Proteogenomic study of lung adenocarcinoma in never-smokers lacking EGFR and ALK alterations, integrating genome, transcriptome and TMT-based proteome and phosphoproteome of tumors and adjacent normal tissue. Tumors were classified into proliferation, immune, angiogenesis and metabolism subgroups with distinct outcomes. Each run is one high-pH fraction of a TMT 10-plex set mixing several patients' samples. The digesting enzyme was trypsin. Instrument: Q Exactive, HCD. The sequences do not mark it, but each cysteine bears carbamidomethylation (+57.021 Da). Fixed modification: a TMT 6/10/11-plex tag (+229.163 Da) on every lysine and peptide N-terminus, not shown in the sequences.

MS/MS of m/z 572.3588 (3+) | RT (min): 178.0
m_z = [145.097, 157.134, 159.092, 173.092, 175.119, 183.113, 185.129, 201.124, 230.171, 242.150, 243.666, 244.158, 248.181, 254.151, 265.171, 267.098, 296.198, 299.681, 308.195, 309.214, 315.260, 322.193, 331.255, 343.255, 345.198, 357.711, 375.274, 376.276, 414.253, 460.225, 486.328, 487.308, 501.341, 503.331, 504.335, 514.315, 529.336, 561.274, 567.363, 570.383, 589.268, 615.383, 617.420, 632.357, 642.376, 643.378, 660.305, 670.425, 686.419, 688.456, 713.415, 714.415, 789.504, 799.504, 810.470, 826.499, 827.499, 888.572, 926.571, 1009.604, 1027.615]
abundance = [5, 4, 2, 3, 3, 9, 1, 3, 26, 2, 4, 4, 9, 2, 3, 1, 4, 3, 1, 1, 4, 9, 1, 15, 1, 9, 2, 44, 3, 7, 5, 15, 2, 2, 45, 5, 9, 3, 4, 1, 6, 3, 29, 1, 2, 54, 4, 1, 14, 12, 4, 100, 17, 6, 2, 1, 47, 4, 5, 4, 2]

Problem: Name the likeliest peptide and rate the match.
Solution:
* IWNALVTALQK [very high]

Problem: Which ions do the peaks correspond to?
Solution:
ion	m/z
b4	714.42
b3	643.38
b5	827.50
y2	504.34
y1	376.28
y3	617.42
whole tag	230.17
y5	789.50
y2-NH3	487.31
b1	343.26
a4	686.42
y4	688.46
b2	529.34
int. VT-H2O	183.11
a5	799.50
b6	926.57
int. TA-CO	145.10
y2-H2O	486.33
y6	888.57
y2-NH3^2+	244.16
b7-H2O	1009.60
a1	315.26
int. AL-CO	157.13
int. TA	173.09
int. VT	201.12
a3	615.38
a2	501.34
int. LQ	242.15
b7	1027.62
imm. W	159.09
b5-NH3	810.47
int. AL	185.13
y3^2+	309.21

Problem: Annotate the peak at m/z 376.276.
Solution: mz=376.276; ion=y1; description=the last residue (K), charge 1+

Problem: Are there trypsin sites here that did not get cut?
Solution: No missed cleavages.